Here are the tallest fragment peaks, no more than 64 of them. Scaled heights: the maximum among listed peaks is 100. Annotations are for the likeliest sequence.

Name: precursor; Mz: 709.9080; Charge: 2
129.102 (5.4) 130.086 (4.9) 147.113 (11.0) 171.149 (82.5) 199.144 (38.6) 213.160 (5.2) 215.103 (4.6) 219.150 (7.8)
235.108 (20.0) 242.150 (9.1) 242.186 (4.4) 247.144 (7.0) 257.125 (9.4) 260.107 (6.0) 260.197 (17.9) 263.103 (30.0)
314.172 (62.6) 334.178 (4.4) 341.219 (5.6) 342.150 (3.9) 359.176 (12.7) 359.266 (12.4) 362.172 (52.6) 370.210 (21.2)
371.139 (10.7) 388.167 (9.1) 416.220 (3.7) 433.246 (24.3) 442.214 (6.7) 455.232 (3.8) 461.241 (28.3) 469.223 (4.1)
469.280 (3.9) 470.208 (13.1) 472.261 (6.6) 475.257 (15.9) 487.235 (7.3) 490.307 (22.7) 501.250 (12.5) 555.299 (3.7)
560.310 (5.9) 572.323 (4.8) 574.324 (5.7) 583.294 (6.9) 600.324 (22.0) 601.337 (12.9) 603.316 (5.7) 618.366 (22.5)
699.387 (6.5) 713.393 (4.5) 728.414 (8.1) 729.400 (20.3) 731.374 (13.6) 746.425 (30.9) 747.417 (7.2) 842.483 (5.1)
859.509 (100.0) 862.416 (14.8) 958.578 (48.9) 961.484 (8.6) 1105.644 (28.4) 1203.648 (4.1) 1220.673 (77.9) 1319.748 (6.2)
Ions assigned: y1-18 (129.102); y1-17 (130.086); y1 (147.113); a2 (171.149); b2 (199.144); internal VL (213.160); internal VD (215.103); internal FV-28 (219.150); internal DF-28 (235.108); internal LQ (242.150); y2-18 (242.186); internal FV (247.144); internal QQ (257.125); internal QM (260.107); y2 (260.197); internal DF (263.103); b3 (314.172); internal VLQ (341.219); internal QMV (359.176); y3 (359.266); internal VDF (362.172); internal LQQ (370.210); internal QQM (388.167); a4 (433.246); b4 (461.241); internal VLQQ (469.280); internal QMVL (472.261); internal DFVL (475.257); internal QQMV (487.235); y4 (490.307); internal LQQM (501.250); b5 (560.310); y5-17 (601.337); y5 (618.366); y6-17 (729.400); y6 (746.425); y7-17 (842.483); y7 (859.509); y8 (958.578); y9 (1105.644); y10-17 (1203.648); y10 (1220.673); y11 (1319.748)
Best hit: VVDFVLQQMVLK
Conf.: 99%
Theoretical neutral mass: 1417.8003 Da; Error: +0.8 ppm; Bonds covered: 11 of 11; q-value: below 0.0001; Protein match: Lipid-binding serum glycoprotein N-terminal domain-containing protein (g.14655, A0A1B6GE23); Measured neutral mass: 1417.801 Da

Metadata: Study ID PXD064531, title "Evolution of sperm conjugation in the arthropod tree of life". The digestion used trypsin. MS used: Orbitrap Fusion Lumos.